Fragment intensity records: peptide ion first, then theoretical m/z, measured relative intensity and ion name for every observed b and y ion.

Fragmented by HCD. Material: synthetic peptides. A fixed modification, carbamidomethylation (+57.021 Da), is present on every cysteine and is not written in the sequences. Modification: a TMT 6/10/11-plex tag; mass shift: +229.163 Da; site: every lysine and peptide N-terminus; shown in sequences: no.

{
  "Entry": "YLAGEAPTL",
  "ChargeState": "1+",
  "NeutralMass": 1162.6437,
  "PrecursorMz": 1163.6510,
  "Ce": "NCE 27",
  "ms2": [[330.202, 60, "y3+"], [393.234, 110, "b1+"], [401.239, 20, "y4+"], [506.318, 170, "b2+"], [577.355, 230, "b3+"], [634.376, 90, "b4+"], [658.341, 10, "y7+"], [763.419, 599, "b5+"], [771.425, 20, "y8+"], [834.456, 999, "b6+"], [931.509, 30, "b7+"], [1032.556, 70, "b8+"]]
}

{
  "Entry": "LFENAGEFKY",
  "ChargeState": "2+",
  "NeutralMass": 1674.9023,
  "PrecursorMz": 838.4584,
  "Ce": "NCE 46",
  "ms2": [[343.254, 999, "b1+"], [490.323, 500, "b2+"], [539.339, 220, "y2+"], [619.365, 539, "b3+"], [686.407, 220, "y3+"], [733.408, 450, "b4+"], [804.445, 180, "b5+"], [815.450, 30, "y4+"], [861.467, 200, "b6+"], [872.472, 120, "y5+"], [943.509, 90, "y6+"], [990.509, 170, "b7+"], [1137.578, 70, "b8+"]]
}

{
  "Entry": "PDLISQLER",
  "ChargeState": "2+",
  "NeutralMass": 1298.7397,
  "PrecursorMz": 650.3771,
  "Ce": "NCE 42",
  "ms2": [[175.119, 999, "y1+"], [304.162, 90, "y2+"], [373.214, 20, "y6++"], [417.246, 80, "y3+"], [442.250, 909, "b2+"], [545.304, 50, "y4+"], [555.334, 549, "b3+"], [632.336, 120, "y5+"], [668.418, 290, "b4+"], [745.420, 80, "y6+"], [755.450, 150, "b5+"], [858.504, 440, "y7+"], [883.509, 170, "b6+"], [973.531, 60, "y8+"], [996.593, 40, "b7+"]]
}

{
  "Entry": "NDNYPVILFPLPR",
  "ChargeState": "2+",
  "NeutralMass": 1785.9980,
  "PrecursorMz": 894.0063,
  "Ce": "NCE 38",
  "ms2": [[175.119, 150, "y1+"], [272.172, 360, "y2+"], [344.213, 320, "b1+"], [385.256, 40, "y3+"], [459.240, 999, "b2+"], [482.309, 470, "y4+"], [573.283, 699, "b3+"], [629.377, 210, "y5+"], [736.346, 589, "b4+"], [742.461, 140, "y6+"], [833.399, 90, "b5+"], [855.545, 100, "y7+"], [932.468, 470, "b6+"], [954.614, 50, "y8+"], [1045.552, 310, "b7+"], [1051.666, 559, "y9+"], [1158.636, 190, "b8+"], [1214.730, 120, "y10+"], [1305.704, 90, "b9+"], [1328.772, 290, "y11+"], [1443.799, 70, "y12+"]]
}

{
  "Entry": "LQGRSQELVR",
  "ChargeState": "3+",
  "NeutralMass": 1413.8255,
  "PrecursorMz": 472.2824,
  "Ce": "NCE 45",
  "ms2": [[175.119, 999, "y1+"], [274.187, 150, "y2+"], [342.721, 70, "b4++"], [343.254, 330, "b1+"], [386.237, 50, "b5++"], [387.271, 210, "y3+"], [450.267, 170, "b6++"], [471.313, 200, "b2+"], [472.767, 20, "y8++"], [514.788, 310, "b7++"], [516.314, 160, "y4+"], [528.334, 120, "b3+"], [536.797, 40, "y9++"], [571.330, 30, "b8++"], [620.864, 20, "b9++"], [644.373, 70, "y5+"], [731.405, 190, "y6+"], [1028.569, 30, "b7+"]]
}

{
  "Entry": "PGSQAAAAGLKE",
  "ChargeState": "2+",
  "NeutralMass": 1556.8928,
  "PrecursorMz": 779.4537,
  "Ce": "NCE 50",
  "ms2": [[148.060, 60, "y1+"], [384.244, 579, "b2+"], [471.276, 689, "b3+"], [505.318, 410, "y2+"], [599.335, 999, "b4+"], [618.402, 100, "y3+"], [670.372, 829, "b5+"], [675.424, 210, "y4+"], [741.409, 719, "b6+"], [746.461, 180, "y5+"], [812.446, 350, "b7+"], [817.498, 80, "y6+"], [883.484, 110, "b8+"], [940.505, 150, "b9+"]]
}

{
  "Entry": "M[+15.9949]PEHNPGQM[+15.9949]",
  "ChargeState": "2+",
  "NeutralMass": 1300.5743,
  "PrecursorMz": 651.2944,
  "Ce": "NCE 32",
  "ms2": [[166.053, 60, "y1+"], [294.112, 60, "y2+"], [351.133, 40, "y3+"], [370.684, 70, "b4++"], [377.206, 110, "b1+"], [427.705, 350, "b5++"], [448.186, 999, "y4+"], [476.231, 50, "b6++"], [504.742, 170, "b7++"], [562.229, 100, "y5+"], [568.771, 260, "b8++"], [603.301, 90, "b3+"], [699.288, 30, "y6+"], [740.360, 260, "b4+"], [854.403, 779, "b5+"], [925.383, 60, "y8+"], [1008.477, 60, "b7+"], [1136.536, 20, "b8+"]]
}

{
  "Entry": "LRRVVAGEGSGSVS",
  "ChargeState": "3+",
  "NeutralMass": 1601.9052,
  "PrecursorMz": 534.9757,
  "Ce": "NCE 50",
  "ms2": [[106.050, 999, "y1+"], [205.118, 265, "y2+"], [250.181, 36, "b2++"], [328.232, 217, "b3++"], [343.254, 229, "b1+"], [377.766, 72, "b4++"], [427.300, 156, "b5++"], [462.819, 108, "b6++"], [491.330, 301, "b7++"], [499.355, 156, "b2+"], [555.851, 891, "b8++"], [584.362, 698, "b9++"], [627.878, 590, "b10++"], [656.388, 397, "b11++"], [699.904, 36, "b12++"]]
}

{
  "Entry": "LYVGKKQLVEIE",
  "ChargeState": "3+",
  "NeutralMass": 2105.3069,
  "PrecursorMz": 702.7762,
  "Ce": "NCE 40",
  "ms2": [[148.060, 288, "y1+"], [261.145, 250, "y2+"], [343.254, 999, "b1+"], [506.318, 576, "b2+"], [510.336, 115, "b5++"], [605.386, 250, "b3+"], [662.407, 77, "b4+"], [688.965, 96, "b6++"], [722.961, 38, "y8++"], [751.471, 77, "y9++"], [752.995, 250, "b7++"], [801.006, 77, "y10++"], [809.537, 211, "b8++"], [859.071, 96, "b9++"], [882.537, 134, "y11++"], [923.592, 134, "b10++"], [1087.656, 38, "y7+"]]
}

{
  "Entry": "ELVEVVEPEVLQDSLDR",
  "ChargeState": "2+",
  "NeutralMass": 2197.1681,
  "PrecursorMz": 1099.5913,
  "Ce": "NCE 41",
  "ms2": [[175.119, 450, "y1+"], [359.213, 759, "b1+"], [472.297, 579, "b2+"], [490.262, 689, "y4+"], [571.365, 470, "b3+"], [605.289, 70, "y5+"], [700.408, 999, "b4+"], [799.476, 519, "b5+"], [846.432, 60, "y7+"], [898.545, 260, "b6+"], [945.500, 160, "y8+"], [1027.587, 340, "b7+"], [1171.595, 539, "y10+"], [1253.683, 50, "b9+"], [1300.638, 120, "y11+"], [1399.706, 180, "y12+"], [1498.775, 170, "y13+"], [1627.817, 110, "y14+"], [1726.886, 80, "y15+"], [1839.970, 60, "y16+"]]
}

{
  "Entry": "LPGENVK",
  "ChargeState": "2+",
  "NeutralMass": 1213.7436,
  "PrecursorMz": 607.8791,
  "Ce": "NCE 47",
  "ms2": [[343.254, 999, "b1+"], [376.276, 999, "y1+"], [436.756, 10, "y6++"], [440.307, 30, "b2+"], [475.344, 280, "y2+"], [497.328, 40, "b3+"], [589.387, 190, "y3+"], [626.371, 60, "b4+"], [718.430, 80, "y4+"], [740.414, 70, "b5+"], [775.451, 160, "y5+"], [872.504, 370, "y6+"]]
}

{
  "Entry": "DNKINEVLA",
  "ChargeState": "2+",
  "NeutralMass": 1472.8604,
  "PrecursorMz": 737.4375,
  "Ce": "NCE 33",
  "ms2": [[203.139, 30, "y2+"], [345.197, 70, "b1+"], [459.240, 20, "b2+"], [465.295, 60, "b4++"], [508.321, 30, "y7++"], [522.316, 180, "b5++"], [586.837, 999, "b6++"], [636.372, 509, "b7++"], [692.914, 190, "b8++"], [816.498, 10, "b3+"], [1129.678, 10, "y8+"], [1172.668, 20, "b6+"]]
}

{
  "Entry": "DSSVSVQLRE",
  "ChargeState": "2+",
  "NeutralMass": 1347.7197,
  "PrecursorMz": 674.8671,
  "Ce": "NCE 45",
  "ms2": [[148.060, 120, "y1+"], [304.162, 90, "y2+"], [345.197, 999, "b1+"], [417.246, 80, "y3+"], [432.229, 220, "b2+"], [519.261, 679, "b3+"], [545.304, 100, "y4+"], [618.330, 519, "b4+"], [644.373, 60, "y5+"], [705.362, 849, "b5+"], [731.405, 70, "y6+"], [804.430, 250, "b6+"], [917.505, 80, "y8+"], [932.489, 220, "b7+"], [1004.537, 340, "y9+"]]
}